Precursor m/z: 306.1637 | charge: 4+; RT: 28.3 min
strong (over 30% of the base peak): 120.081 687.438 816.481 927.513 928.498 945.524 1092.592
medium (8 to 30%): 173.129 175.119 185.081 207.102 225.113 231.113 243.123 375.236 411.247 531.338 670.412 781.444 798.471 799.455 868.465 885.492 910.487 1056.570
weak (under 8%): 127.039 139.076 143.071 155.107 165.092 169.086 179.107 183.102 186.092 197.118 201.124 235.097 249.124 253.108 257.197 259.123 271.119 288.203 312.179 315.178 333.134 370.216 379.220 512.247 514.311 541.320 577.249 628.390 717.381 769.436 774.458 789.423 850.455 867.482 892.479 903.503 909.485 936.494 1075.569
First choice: EFEERRSLR (confident, 99%)
Modified residues: none | Elemental formula: C51H84N18O17 | Calculated monoisotopic mass: 1220.6262 Da | Precursor mass error: -0.4 ppm | Share of listed intensity explained: 67% | Source protein: U3 small nucleolar RNA-associated protein 14 homolog A (UTP14A, Q9BVJ6) | Location: 423-431 | Order not shown by the fragments: none
Peaks accounted for: 175.119 y1, 288.203 y2, 375.236 y3, 531.338 y4, 687.438 y5, 816.481 y6, 945.524 y7, 1092.592 y8, 514.311 y4-NH3, 670.412 y5-NH3, 798.471 y6-H2O, 799.455 y6-NH3, 927.513 y7-H2O, 928.498 y7-NH3, 1075.569 y8-NH3, 249.124 a2, 173.129 internal-SL-CO, 201.124 internal-SL, 120.081 imm F

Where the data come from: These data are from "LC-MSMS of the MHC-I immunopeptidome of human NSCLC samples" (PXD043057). In terms of species, the sample is from Homo sapiens. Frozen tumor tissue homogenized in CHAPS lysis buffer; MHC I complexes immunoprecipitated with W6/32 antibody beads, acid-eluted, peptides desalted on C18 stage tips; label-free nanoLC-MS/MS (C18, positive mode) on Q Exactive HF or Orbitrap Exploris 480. Conditions of this sample: material: lung tumor tissue; clinical group: non-small cell lung carcinoma; extract: MHC class I immunoprecipitation (W6/32), eluted peptides. Proteolytic digestion was not part of the sample preparation.